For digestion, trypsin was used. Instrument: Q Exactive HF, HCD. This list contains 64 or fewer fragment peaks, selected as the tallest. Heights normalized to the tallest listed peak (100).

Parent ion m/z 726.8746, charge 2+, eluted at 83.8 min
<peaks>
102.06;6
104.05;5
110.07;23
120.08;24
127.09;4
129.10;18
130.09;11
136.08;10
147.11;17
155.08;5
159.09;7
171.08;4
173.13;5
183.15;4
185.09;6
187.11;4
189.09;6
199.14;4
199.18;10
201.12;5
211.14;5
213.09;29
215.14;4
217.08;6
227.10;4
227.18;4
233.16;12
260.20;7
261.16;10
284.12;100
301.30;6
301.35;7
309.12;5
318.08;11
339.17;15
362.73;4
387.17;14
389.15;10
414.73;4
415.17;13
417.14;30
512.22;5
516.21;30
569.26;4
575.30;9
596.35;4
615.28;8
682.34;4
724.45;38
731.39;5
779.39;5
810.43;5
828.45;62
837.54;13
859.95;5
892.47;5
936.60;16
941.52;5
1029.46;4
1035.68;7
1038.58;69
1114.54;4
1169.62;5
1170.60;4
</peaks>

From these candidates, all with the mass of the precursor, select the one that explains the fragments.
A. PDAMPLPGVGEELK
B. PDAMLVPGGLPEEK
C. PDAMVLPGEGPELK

A, which is PDAMPLPGVGEELK.

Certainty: firm, 99%
Annotated peaks: 147.11: y1 +K; 260.20: y2 +L; 575.30: y5 +GEE; 731.39: y7 +GV; 828.45: y8 +P; 414.73: y8^2; 941.52: y9 +L; 1038.58: y10 +P; 1169.62: y11 +M; 213.09: b2 +PD; 284.12: b3 +A; 415.17: b4 +M; 512.22: b5 +P; 129.10: y1-H2O; 130.09: y1-NH3; 810.43: y8-H2O; 185.09: a2; 387.17: a4; 127.09: internal-PG-CO; 155.08: internal-PG; 183.15: internal-PL-CO; 211.14: internal-PL; 569.26: internal-PGVGEE; 102.06: E immonium; 104.05: M immonium